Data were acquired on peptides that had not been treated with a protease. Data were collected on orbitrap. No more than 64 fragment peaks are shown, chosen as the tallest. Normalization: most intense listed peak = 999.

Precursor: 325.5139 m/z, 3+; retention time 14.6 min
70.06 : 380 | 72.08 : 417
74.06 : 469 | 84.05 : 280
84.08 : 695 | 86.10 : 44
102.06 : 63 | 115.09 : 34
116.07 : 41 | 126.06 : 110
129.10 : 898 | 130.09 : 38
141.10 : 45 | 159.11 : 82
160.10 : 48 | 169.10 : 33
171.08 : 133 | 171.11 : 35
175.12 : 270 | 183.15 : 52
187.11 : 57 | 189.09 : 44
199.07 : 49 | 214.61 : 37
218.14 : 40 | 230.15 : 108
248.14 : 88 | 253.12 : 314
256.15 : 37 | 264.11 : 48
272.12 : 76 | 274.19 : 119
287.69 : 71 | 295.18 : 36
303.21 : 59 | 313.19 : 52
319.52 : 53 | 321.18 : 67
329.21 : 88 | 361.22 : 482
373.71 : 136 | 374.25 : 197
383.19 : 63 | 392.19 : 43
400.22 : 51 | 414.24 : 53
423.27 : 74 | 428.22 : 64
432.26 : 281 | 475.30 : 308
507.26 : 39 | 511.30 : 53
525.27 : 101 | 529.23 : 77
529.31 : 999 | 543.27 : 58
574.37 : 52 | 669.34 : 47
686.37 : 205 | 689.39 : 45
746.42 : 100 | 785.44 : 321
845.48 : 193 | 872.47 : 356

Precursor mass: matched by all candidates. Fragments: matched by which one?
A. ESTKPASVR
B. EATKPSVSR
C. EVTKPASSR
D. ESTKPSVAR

ESTKPASVR, option A. b and y ions with a match: 7 for A, 3 for B, 4 for C and 5 for D.

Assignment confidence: 99%
Assigned peaks: 70.06 is Imm-P, 72.08 is Imm-V, 74.06 is Imm-T, 84.05 is Imm-E-H2O, 84.08 is Imm-K-NH3, 102.06 is a1+, 175.12 is y1+, 189.09 is a2+, 199.07 is b2-H2O+, 214.61 is b4-H2O++, 256.15 is y5-H2O++, 274.19 is y2+, 329.21 is y6++, 361.22 is y3+, 414.24 is y4-H2O+, 428.22 is b4-H2O+, 432.26 is y4+, 511.30 is y5-H2O+, 525.27 is b5-H2O+, 529.31 is y5+, 845.48 is y8+
Another precursor seems to contribute: KVGDVTAKR, 3+, precursor 325.20. Ions: 303.21 is y2+, 374.25 is y3+, 400.22 is b4+, 475.30 is y4+, 574.37 is y5+, 689.39 is y6+, 746.42 is y7+